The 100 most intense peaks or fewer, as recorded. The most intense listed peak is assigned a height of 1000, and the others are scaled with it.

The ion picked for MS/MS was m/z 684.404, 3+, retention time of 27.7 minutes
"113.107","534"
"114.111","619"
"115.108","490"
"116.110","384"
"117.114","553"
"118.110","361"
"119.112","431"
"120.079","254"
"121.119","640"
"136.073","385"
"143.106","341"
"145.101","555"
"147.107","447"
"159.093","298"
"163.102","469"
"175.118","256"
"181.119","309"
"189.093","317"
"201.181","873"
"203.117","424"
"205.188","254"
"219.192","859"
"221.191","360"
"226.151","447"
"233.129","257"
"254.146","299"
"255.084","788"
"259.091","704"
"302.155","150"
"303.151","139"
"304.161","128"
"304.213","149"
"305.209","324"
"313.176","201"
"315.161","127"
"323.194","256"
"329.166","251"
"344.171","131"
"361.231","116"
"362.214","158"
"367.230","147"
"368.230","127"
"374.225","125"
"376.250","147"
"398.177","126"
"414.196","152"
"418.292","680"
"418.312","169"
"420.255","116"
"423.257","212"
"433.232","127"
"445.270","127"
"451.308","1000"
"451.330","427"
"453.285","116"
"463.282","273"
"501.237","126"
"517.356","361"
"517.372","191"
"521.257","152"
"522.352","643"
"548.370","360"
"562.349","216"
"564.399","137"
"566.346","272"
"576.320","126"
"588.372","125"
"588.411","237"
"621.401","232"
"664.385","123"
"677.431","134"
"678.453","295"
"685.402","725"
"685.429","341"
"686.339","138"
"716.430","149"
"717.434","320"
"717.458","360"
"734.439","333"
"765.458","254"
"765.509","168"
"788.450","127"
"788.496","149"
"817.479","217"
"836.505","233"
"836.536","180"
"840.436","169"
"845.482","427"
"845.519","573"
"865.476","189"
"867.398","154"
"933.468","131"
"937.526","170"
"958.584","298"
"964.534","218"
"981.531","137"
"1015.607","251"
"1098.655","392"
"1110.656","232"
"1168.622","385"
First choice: [+304.2054]-LVAEAGIGTVASGVAK[+304.2054] (0.99)
PTMs: an iTRAQ 8-plex tag on the N-terminus and an iTRAQ 8-plex tag on K16
Monoisotopic mass: 2050.2248 Da
Matched intensity: 28%
Bonds covered: 11 of 15
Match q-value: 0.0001
Peak assignments: y2 +AK[+304.2054] = 522.352, y4 +GV = 678.453, y6 +AS = 836.505, y15^2+ = 817.479, b1 +[+304.2054]-L = 418.292, b2 +V = 517.372, b3 +A = 588.411, b4 +E = 717.434, b5 +A = 788.496, b6 +G = 845.519, b7 +I = 958.584, b8 +G = 1015.607, b9-H2O = 1098.655, tag reporter = 113.107, tag reporter = 114.111, tag reporter = 115.108, tag reporter = 116.110, tag reporter = 117.114, tag reporter = 118.110, tag reporter = 119.112, tag reporter = 121.119

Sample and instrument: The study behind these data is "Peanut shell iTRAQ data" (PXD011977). Species sampled: Arachis hypogaea. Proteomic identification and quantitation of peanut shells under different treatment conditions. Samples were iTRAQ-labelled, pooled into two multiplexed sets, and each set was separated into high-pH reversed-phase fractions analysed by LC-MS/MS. Sample details: run type: fraction series; material: shell; extract: high-pH reversed-phase peptide fraction; itraq channels: mixed treatment conditions. The digestion used trypsin. Instrument for these spectra: TripleTOF 5600.